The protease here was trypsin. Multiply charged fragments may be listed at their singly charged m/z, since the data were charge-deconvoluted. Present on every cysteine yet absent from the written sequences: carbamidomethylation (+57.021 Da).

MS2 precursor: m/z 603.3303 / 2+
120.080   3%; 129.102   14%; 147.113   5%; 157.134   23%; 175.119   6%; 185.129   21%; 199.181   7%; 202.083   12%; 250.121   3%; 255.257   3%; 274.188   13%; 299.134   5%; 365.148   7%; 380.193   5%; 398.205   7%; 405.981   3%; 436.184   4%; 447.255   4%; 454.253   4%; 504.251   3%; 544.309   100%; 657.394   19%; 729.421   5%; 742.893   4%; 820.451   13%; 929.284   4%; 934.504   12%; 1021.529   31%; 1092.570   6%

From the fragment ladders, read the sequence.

Since the precursor at m/z 603.3303 has charge 2+, its neutral mass is 1204.646 Da.

The y-ion series, read from the C-terminus, with a start of 19.018 (water plus a proton):
y1 147.113: +128.095 = K
y ion 447.255: +300.142 = possibly H + Y, or N + W
y ion 544.309: +97.054 = P
y ion 657.394: +113.085 = L/I
y ion 820.451: +163.057 = Y
y ion 934.504: +114.053 = N
y ion 1021.529: +87.025 = S
y ion 1092.570: +71.041 = A
Taking the last y ion from MH+ leaves 113.08 = L/I

The steps fix LASNYLP[300.142]K, where a mass stands for residues that they leave open. Any L could be I.

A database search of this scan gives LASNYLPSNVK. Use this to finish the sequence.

Gap 300.142 -> SNV (300.143)
The whole peptide comes to 1204.645 Da, against 1204.646 measured.

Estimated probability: 99%
Identified fragments: 129.102 (y(1)-H2O), 147.113 (y(1)), 157.134 (a(2)), 185.129 (b(2)), 202.083 (SN internal), 299.134 (PSN internal), 365.148 (SNY internal), 398.205 (PSNV internal), 436.184 (ASNY internal), 447.255 (y(4)), 544.309 (y(5)), 657.394 (y(6)), 820.451 (y(7)), 934.504 (y(8)), 1021.529 (y(9)), 1092.570 (y(10))